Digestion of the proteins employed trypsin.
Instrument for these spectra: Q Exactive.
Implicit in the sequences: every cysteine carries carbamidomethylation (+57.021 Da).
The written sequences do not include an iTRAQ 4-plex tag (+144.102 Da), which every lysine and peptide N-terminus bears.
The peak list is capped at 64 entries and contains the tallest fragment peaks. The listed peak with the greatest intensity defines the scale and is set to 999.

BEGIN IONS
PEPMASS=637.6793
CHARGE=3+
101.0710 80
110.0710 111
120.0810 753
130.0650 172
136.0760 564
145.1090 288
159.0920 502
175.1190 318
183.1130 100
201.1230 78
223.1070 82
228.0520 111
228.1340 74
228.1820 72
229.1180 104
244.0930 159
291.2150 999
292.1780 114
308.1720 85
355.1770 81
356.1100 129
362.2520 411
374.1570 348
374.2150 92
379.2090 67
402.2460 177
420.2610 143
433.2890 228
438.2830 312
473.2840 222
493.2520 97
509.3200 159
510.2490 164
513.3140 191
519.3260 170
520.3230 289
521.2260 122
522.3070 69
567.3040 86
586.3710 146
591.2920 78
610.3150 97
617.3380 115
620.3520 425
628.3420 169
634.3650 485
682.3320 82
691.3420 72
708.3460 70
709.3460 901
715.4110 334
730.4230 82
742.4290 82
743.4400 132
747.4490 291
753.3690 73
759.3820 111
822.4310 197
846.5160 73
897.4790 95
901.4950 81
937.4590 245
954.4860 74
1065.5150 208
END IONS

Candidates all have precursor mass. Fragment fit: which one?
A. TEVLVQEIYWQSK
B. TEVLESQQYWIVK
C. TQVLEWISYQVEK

C fits best.

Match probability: 90%
Fragment ions: y(1)+ at 291.2150, Y immonium at 136.0760, W immonium at 159.0920, b(5)+ at 715.4110, whole tag at 145.1090, b(3)+ at 473.2840, y(2)-H2O+ at 402.2460, y(3)+ at 519.3260, b(4)+ at 586.3710, y(2)+ at 420.2610, y(6)+ at 897.4790, b(2)+ at 374.2150, b(6)+ at 901.4950, Q immonium at 101.0710